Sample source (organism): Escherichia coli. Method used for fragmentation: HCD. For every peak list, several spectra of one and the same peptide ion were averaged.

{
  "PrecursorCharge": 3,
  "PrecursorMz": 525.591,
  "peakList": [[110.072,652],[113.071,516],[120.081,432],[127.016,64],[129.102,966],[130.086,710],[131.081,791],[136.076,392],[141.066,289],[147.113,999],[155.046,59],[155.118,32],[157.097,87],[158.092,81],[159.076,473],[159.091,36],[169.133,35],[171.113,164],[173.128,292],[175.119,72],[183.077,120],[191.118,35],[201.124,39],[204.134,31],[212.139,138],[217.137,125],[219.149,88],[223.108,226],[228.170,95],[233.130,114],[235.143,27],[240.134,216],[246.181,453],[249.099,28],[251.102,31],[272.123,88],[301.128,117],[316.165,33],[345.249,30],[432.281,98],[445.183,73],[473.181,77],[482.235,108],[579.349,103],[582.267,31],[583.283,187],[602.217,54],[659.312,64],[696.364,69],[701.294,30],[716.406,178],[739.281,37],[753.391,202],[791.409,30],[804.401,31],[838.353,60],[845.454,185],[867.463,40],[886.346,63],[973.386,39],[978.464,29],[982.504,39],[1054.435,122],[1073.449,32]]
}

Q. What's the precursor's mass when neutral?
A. The m/z less the proton mass (1.00728), all multiplied by 3, is 1573.751 Da.

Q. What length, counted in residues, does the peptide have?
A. It has 14 residues.

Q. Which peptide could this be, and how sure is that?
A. GTVGDYHEHFSVVK [high, 99%]

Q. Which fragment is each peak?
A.
147.113: y1
129.102: y1-H2O
131.081: a2
130.086: y1-NH3
110.072: immonium H
159.076: b2
246.181: y2
120.081: immonium F
136.076: immonium Y
173.128: y3++
141.066: b2-H2O
240.134: b3-H2O
845.454: y7
716.406: y6
301.128: int. YH
579.349: y5
432.281: y4
228.170: y2-H2O
272.123: int. VGD
157.097: int. VG
473.181: int. GDYH
659.312: y11++
982.504: y8
201.124: int. TV
345.249: y3

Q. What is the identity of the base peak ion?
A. m/z: 147.113 | Ion: y1 | Description: the last residue (K), charge 1+

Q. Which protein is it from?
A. NADP-dependent malic enzyme (maeB, P76558), residues 555 to 568.

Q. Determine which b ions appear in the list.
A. b2.